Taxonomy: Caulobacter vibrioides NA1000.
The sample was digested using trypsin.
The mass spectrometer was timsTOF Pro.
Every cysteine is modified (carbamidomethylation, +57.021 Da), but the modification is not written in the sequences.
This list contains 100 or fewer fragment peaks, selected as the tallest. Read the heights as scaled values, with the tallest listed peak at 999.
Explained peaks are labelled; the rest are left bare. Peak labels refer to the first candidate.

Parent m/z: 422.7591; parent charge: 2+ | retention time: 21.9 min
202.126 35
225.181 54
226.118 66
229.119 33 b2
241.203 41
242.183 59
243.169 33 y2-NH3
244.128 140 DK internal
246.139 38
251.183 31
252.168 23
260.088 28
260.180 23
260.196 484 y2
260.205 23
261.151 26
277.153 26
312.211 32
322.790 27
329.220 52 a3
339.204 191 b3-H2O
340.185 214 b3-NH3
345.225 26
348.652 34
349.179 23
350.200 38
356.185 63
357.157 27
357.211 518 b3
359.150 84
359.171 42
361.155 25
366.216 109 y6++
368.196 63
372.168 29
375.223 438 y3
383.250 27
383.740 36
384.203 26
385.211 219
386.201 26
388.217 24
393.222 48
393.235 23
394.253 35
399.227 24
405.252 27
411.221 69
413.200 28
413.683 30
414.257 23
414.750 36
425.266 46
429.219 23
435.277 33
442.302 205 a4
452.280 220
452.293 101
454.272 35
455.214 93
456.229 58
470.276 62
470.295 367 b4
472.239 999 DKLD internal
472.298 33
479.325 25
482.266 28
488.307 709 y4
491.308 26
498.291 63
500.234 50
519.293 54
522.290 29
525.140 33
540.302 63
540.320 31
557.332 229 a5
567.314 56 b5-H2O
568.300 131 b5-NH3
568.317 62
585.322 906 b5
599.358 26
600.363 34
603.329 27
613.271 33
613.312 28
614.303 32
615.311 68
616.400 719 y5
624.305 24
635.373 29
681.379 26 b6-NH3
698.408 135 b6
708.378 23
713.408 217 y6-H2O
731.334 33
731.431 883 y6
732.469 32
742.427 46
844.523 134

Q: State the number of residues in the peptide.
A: It has 7 residues.

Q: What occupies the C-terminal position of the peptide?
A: It is lysine (K).

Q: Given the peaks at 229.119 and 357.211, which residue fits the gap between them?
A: That is a gap of 128.092, so it matches lysine (K) (residue mass 128.095).

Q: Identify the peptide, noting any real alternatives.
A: LDKLDIK (prob. 0.99)

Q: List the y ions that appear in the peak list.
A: y2, y3, y4, y5 and y6.

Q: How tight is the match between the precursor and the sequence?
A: The theoretical m/z is 422.7606, which gives an error of -3.5 ppm.